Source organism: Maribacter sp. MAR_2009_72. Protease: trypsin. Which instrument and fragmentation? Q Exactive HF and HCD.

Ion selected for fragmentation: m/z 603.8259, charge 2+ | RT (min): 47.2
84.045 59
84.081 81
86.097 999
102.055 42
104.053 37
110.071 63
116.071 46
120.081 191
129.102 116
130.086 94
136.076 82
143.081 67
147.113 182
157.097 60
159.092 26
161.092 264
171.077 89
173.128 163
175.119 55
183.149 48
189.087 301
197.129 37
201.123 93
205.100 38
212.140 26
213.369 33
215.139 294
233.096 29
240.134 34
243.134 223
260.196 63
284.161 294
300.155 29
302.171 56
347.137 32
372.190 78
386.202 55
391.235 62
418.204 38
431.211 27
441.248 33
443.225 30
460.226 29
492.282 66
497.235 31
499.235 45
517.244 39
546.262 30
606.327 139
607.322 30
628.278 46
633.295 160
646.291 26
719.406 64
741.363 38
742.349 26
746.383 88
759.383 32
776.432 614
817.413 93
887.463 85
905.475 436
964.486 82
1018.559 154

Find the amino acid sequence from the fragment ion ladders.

The precursor's neutral mass is 1205.637 Da, given m/z 603.8259 and charge 2+.

y ladder from the C-terminus, baseline water + proton = 19.018:
y1 147.113: +128.095 = K
y2 260.196: +113.083 = L/I
y3 391.235: +131.039 = M
y4 492.282: +101.047 = T
y5 606.327: +114.045 = N
y6 719.406: +113.079 = L/I
y7 776.432: +57.026 = G
y8 905.475: +129.043 = E
y9 1018.559: +113.084 = L/I
Step from the final y ion to the whole peptide (MH+): 188.09 = a gap that may be S + T (this step gives no order)

Beginning at a proton (1.007), read the b ions from the N-terminus:
b2 189.087: +188.080 = a gap that may be G + M, or S + T (this step gives no order)
b3 302.171: +113.084 = L/I
b4 431.211: +129.040 = E

What the steps support is <188.080>LEGLNTMLK; they leave the rest open. L is written for L/I.

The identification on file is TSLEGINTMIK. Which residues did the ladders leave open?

- TS: calculated 188.080, observed 188.080
Whole peptide: calculated 1205.633 Da, measured 1205.637.

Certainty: 0.99
Identified fragments: 84.045 imm(E-H2O) | 84.081 imm(K-NH3) | 86.097 imm(L/I) | 102.055 imm(E) | 104.053 imm(M) | 129.102 y1-H2O | 130.086 y1-NH3 | 147.113 y1 | 161.092 a2 | 171.077 b2-H2O | 173.128 SL-CO internal | 189.087 b2 | 201.123 SL internal | 205.100 TM-CO internal | 215.139 LE-CO internal | 233.096 TM internal | 243.134 LE internal | 260.196 y2 | 284.161 b3-H2O | 300.155 LEG internal | 302.171 b3 | 347.137 NTM internal | 386.202 GINT internal | 391.235 y3 | 431.211 b4 | 492.282 y4 | 606.327 y5 | 719.406 y6 | 776.432 y7 | 887.463 y8-H2O | 905.475 y8 | 1018.559 y9